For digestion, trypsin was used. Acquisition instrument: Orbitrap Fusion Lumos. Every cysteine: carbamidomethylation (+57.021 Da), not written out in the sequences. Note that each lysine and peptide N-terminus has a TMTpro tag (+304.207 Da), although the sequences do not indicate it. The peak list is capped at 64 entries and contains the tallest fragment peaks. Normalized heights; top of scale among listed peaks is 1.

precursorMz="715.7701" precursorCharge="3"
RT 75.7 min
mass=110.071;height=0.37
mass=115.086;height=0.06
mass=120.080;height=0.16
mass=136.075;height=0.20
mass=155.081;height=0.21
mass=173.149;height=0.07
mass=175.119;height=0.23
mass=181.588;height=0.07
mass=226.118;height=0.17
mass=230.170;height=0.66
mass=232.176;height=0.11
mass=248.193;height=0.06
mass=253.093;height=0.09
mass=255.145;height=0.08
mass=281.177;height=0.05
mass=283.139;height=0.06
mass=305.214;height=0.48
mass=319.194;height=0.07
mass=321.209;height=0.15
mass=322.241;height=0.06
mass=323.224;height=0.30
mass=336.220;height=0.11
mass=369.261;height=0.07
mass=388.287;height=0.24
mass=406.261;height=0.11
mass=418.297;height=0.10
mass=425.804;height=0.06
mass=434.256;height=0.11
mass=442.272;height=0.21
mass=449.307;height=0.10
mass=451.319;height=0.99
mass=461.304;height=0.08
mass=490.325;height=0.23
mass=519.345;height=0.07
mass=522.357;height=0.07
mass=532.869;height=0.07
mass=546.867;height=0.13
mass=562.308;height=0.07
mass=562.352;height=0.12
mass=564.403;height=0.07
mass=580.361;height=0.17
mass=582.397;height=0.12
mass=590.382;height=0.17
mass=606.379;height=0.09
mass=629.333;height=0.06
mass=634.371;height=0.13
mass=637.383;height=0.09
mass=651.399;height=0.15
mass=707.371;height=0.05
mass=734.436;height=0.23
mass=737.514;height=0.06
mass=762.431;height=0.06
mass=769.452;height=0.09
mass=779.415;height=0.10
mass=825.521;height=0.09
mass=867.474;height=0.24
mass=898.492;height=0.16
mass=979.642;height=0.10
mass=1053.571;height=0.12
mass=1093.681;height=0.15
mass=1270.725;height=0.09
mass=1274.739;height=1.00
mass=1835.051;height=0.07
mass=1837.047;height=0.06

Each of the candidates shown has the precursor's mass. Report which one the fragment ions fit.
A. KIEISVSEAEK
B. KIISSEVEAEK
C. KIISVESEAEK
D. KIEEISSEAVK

A
Ion matches (b and y): 12 for A, 6 for B, 7 for C and 6 for D.

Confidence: near certain, 99%
Peak identities: 451.319 [y1], 580.361 [y2], 651.399 [y3], 867.474 [y5], 1053.571 [y7], 737.514 [b1], 369.261 [b1++], 425.804 [b2++], 979.642 [b3], 490.325 [b3++], 546.867 [b4++], 590.382 [b5++], 562.352 [y2-H2O], 634.371 [y3-NH3], 762.431 [y4-H2O], 305.214 [whole tag]